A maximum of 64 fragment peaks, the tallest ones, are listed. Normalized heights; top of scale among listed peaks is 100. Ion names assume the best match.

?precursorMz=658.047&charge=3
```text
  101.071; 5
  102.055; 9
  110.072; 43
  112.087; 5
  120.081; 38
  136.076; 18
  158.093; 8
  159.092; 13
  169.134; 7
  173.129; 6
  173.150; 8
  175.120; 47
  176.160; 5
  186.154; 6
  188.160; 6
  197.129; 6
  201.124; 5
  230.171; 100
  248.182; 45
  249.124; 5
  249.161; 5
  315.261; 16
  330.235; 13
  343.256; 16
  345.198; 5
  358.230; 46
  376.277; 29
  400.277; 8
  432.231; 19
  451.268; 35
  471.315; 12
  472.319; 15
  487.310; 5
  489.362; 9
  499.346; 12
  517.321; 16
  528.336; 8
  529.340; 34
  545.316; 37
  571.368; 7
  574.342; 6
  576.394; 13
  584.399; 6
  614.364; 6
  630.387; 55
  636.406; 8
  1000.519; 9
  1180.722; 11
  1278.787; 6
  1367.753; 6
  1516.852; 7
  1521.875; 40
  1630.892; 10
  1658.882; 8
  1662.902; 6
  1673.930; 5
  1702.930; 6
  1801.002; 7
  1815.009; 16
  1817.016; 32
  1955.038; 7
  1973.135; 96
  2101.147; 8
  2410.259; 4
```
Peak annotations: 175.120 is y1 +R, 451.268 is y3 +YL, 343.256 is b1 +[TMT6plex]-L, 400.277 is b2 +G, 487.310 is b3 +S, 574.342 is b4 +S, 1278.787 is b8, 1521.875 is b10 +QD, 158.093 is y1-17, 315.261 is a1, 101.071 is immonium Q, 112.087 is immonium R-17, 120.081 is immonium F, 136.076 is immonium Y, 230.171 is whole tag
ID: [TMT6plex]-LGSSFTK[TMT6plex]VQDYLR [high]
Modifications: a TMT 6/10/11-plex tag on the N-terminus and a TMT 6/10/11-plex tag on K7
Calculated mass: 1971.1195 Da
Explained intensity: 32%
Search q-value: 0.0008
From protein: UTP--glucose-1-phosphate uridylyltransferase (UGP2, Q16851)
Position in protein: 432-444
Taxon: Homo sapiens
Measured neutral mass: 1971.119 Da
Order not shown by the fragments: F5-V8, Q9-D10, Y11-L12

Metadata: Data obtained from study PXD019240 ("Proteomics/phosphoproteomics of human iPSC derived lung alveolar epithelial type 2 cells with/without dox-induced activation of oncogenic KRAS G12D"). The origin of the sample is Homo sapiens. Sample details: strain: iPSC line with NKX2-1 GFP and SFTPC tdTomato reporters; material: iPSC-derived alveolar epithelial type 2 cells; genotype: doxycycline-inducible KRAS G12D in AAVS1; extract: whole proteome; tmt mix: doxycycline vs vehicle. Digested with trypsin. Data were collected on Q Exactive HF-X. The peak lists were processed by MaxQuant, which moves fragments of known charge to their 1+ m/z.